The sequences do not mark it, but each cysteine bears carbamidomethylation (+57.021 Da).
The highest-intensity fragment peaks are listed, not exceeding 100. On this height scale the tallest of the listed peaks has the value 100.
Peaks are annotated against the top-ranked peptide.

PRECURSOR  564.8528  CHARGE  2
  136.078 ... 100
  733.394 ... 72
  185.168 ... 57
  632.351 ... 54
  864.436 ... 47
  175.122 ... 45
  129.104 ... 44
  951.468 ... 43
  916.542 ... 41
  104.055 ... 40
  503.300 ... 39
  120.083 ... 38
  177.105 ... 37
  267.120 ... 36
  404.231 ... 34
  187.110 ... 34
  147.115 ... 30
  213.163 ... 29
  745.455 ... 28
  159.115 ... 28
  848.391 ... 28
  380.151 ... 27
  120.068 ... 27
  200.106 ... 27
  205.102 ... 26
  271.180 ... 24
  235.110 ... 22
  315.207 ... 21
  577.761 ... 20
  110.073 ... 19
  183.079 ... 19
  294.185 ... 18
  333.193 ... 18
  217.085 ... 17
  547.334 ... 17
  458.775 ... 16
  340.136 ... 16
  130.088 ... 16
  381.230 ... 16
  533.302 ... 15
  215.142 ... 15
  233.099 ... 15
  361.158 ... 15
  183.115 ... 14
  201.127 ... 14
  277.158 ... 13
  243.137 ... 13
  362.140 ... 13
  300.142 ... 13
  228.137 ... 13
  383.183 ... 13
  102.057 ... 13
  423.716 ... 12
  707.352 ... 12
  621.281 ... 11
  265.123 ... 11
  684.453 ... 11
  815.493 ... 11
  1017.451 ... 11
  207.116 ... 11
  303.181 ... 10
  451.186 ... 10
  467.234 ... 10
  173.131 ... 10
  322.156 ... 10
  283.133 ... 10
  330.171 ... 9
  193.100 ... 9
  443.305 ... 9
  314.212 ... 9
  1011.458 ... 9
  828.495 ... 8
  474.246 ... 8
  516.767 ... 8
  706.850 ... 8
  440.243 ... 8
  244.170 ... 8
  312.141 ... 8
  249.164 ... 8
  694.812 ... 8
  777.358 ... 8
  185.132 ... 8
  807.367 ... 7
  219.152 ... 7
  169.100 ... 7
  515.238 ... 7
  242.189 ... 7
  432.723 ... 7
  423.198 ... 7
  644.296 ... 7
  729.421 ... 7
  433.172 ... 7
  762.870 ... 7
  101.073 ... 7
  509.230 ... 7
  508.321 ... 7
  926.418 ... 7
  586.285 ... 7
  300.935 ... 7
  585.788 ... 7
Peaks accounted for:
- Imm-Q, 101.073
- Imm-M, 104.055
- y1-H2O, 129.104
- y1-NH3, 130.088
- y1, 147.115
- a2, 185.168
- y2-NH3, 201.127
- b2, 213.163
- b3, 314.212
- y3, 315.207
- y4, 443.305
- y8^2, 458.775
- y6, 684.453
- y7, 815.493
- y8, 916.542
Possible identities:
* IVTMQIKPAK	confident, 99%
Mods: none
Calculated mass: 1127.6737 Da
Backbone bonds with an ion: 6 of 9
Neutral mass: 1127.691 Da

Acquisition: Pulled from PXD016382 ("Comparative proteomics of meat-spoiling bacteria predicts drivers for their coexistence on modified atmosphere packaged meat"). Conditions of this sample: material: bacterial cells; medium: meat simulation medium; time: exponential growth phase. Protease for the digest: trypsin. Spectra from Q Exactive HF-X, fragmentation method HCD.